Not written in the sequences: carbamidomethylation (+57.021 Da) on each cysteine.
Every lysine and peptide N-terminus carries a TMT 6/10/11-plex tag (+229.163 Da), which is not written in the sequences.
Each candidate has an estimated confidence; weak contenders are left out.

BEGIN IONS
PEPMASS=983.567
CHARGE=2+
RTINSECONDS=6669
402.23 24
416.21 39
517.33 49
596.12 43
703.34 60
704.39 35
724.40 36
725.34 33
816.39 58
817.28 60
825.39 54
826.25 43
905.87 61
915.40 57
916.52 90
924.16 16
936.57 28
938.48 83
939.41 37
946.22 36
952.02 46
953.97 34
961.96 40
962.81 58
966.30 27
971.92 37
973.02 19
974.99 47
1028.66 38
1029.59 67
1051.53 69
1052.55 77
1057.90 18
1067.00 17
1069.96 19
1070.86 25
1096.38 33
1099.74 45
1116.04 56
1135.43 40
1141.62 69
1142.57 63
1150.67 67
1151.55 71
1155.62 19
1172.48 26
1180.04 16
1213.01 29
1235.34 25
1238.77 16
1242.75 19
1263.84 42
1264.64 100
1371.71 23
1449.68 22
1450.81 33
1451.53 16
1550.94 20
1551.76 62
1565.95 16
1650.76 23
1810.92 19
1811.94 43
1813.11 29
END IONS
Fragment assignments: 402.23 = y4, 416.21 = b2, 517.33 = b3, 703.34 = b5, 704.39 = b5 M+1, 724.40 = y8, 816.39 = b6, 825.39 = y9, 915.40 = b7, 938.48 = y10, 939.41 = y10 M+1, 1028.66 = b8, 1051.53 = y11, 1141.62 = b9, 1142.57 = b9 M+1, 1150.67 = y12, 1242.75 = b10, 1263.84 = y13, 1449.68 = y15, 1550.94 = y16
Peptide call: SVTGEIVLITGAGHGIGR [very strong, 99%]
Theoretical neutral mass: 1965.1210 Da
Backbone bonds with an ion: 9 of 17
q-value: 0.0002
Observed mass: 1965.119 Da
Order not fixed by the main ion series: S1-V2, G4-E5, G11-H14, G15-R18

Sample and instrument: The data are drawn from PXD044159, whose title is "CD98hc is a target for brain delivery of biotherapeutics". The origin of the sample is Homo sapiens. The peptides result from digestion with trypsin. Tandem mass spectra were obtained on Orbitrap Fusion by means of CID fragmentation. Fragment masses are of low resolution, good to about 0.5 m/z.